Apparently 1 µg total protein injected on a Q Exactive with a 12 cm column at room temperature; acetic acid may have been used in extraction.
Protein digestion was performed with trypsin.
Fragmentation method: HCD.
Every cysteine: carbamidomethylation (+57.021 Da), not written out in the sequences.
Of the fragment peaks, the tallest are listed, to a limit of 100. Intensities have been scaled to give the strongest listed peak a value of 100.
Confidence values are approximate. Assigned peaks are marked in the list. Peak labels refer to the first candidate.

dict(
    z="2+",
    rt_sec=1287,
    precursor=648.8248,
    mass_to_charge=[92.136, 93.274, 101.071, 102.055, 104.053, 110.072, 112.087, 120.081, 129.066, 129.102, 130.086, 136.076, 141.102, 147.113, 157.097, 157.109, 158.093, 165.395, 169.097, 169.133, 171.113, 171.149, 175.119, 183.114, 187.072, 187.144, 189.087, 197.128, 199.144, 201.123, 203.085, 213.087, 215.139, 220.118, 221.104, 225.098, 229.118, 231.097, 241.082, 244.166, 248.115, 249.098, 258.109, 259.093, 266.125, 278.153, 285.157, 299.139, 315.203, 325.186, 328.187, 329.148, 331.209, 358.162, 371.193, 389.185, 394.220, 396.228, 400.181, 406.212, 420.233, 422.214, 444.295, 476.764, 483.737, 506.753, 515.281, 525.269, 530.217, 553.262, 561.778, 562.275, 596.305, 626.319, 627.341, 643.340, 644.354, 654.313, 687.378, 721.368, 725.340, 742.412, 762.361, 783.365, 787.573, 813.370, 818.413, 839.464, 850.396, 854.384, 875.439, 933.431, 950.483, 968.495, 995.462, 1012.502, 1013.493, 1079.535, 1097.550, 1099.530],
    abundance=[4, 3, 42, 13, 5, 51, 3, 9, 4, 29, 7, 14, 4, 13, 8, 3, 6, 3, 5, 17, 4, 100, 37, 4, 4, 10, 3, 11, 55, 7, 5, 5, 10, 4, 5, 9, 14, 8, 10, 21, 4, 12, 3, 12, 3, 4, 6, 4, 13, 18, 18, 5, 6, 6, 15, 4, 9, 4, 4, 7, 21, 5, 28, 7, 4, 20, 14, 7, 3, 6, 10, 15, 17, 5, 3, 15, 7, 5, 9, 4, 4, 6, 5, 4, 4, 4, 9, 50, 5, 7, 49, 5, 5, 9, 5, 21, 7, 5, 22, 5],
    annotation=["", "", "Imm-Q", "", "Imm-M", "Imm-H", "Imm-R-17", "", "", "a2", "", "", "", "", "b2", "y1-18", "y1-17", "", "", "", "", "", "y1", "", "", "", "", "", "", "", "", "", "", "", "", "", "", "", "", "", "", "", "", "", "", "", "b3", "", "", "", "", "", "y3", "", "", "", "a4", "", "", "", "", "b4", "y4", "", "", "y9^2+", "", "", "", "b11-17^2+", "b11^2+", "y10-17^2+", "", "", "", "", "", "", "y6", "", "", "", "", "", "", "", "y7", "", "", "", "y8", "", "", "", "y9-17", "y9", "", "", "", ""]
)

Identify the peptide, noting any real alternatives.
GVQHGMQDIGVR
Match confidence: probable, 90%
Probable co-eluting peptide: VVEEPVQAEAPK/2 at m/z 648.35, with y1 147.113, b2 199.144, y2 244.166, y3 315.203, b3 328.187, y5 515.281, y6 643.340, y7 742.412, y8 839.464, y10 1097.550